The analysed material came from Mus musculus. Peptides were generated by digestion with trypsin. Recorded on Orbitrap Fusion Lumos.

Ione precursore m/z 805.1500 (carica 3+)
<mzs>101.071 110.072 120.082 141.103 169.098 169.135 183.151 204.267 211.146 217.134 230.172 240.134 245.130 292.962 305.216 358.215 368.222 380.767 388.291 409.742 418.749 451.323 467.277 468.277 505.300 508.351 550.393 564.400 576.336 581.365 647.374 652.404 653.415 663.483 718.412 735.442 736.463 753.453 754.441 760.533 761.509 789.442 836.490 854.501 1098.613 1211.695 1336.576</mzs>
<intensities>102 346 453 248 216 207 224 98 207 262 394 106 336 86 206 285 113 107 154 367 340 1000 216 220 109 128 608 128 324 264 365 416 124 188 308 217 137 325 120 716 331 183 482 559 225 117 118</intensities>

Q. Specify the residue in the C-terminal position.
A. Lysine (K)

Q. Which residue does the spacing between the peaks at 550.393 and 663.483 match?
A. The gap amounts to 113.090; the matching residue is leucine or isoleucine (L/I) at residue mass 113.084.

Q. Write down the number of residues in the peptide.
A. It contains 16 residues.

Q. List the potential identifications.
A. [+304.2071]-YLATTPFLLEEAPIVK[+304.2071]
Probability: 0.99
Alternatives: none found

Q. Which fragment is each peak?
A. 120.082 is imm(F) | 141.103 is internal-AP-CO | 169.098 is internal-AP | 183.151 is internal-PI-CO | 211.146 is internal-PI | 217.134 is internal-PF-CO | 245.130 is internal-PF | 305.216 is intact tag | 358.215 is internal-PFL | 380.767 is y_4++ | 451.323 is y_1 | 468.277 is b_1 | 550.393 is y_2 | 581.365 is b_2 | 652.404 is b_3 | 663.483 is y_3 | 735.442 is b_4-H2O | 753.453 is b_4 | 760.533 is y_4 | 836.490 is b_5-H2O | 854.501 is b_5 | 1098.613 is b_7 | 1211.695 is b_8

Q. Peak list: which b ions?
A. b1, b2, b3, b4, b5, b7 and b8.

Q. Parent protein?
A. Transient receptor potential cation channel subfamily M member 3 (Trpm3, J9SQF3), residues 1529 to 1544.